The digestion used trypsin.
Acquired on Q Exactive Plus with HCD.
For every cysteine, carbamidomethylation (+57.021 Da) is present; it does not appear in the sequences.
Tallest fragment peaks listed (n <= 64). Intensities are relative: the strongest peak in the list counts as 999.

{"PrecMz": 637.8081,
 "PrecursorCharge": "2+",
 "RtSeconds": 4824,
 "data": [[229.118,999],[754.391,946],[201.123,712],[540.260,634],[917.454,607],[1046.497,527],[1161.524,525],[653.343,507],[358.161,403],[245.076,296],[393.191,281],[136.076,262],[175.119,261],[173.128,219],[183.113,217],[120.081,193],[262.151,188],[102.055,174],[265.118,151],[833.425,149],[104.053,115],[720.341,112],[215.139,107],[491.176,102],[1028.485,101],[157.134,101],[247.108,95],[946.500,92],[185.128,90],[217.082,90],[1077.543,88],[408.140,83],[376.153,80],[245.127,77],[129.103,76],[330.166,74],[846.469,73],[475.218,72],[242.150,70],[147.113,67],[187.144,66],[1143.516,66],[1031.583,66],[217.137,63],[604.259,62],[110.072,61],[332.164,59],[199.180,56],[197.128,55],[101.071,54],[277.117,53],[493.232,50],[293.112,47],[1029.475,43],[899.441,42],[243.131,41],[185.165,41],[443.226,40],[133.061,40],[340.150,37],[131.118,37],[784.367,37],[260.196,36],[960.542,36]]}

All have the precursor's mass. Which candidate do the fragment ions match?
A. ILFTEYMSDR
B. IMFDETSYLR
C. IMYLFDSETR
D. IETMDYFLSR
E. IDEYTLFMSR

Answer: E
Matched ions (b and y): 2 for A, 3 for B, 3 for C, 5 for D and 11 for E.

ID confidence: firm, 99%
Peak assignments: E immonium (102.055); M immonium (104.053); F immonium (120.081); Y immonium (136.076); y1 (175.119); TL-CO internal (187.144); TL-H2O internal (197.128); a2 (201.123); TL internal (215.139); DE-CO internal (217.082); b2 (229.118); DE internal (245.076); y2-NH3 (245.127); YT-H2O internal (247.108); y2 (262.151); YT internal (265.118); EY internal (293.112); a3 (330.166); b3-H2O (340.150); b3 (358.161); y3 (393.191); DEY internal (408.140); y4 (540.260); b5-H2O (604.259); y5 (653.343); y6 (754.391); y7-H2O (899.441); y7 (917.454); y8-H2O (1028.485); y8-NH3 (1029.475); y8 (1046.497); y9-H2O (1143.516); y9 (1161.524)